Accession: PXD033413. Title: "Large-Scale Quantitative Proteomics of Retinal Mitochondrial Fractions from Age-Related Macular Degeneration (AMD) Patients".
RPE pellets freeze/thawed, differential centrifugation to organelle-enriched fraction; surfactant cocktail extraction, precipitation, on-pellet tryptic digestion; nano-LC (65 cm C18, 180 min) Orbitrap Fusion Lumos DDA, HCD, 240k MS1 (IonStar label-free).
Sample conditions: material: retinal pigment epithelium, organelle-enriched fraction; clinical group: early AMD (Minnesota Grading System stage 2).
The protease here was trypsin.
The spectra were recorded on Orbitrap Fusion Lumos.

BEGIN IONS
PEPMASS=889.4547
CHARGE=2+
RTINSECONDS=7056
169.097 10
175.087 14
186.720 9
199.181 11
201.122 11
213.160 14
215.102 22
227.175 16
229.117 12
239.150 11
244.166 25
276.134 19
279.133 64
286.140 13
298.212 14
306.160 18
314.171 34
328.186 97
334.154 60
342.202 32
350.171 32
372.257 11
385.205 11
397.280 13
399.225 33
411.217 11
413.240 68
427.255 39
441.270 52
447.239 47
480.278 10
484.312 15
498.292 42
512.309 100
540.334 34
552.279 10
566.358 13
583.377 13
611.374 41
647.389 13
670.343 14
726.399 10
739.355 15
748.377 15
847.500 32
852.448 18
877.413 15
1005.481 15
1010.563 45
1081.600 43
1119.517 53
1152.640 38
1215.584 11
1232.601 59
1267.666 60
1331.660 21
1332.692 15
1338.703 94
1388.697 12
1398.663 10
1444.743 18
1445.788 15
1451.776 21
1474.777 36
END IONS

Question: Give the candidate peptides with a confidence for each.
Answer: FWLVINQEGNMVTAR - 0.99

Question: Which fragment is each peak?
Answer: 306.160: a_2, 334.154: b_2, 447.239: b_3, 748.377: y_7, 877.413: y_8, 1005.481: y_9, 1119.517: y_10, 1215.584: y_11-NH3, 1232.601: y_11, 1331.660: y_12, 1444.743: y_13
Another precursor seems to contribute: VDIIADAAYSIFQKPK (2+, m/z 889.99): 215.102: b_2, 244.166: y_2, 328.186: b_3, 372.257: y_3, 441.270: b_4, 512.309: b_5, 647.389: y_5, 847.500: y_7, 1010.563: y_8, 1081.600: y_9, 1152.640: y_10, 1267.666: y_11, 1338.703: y_12, 1451.776: y_13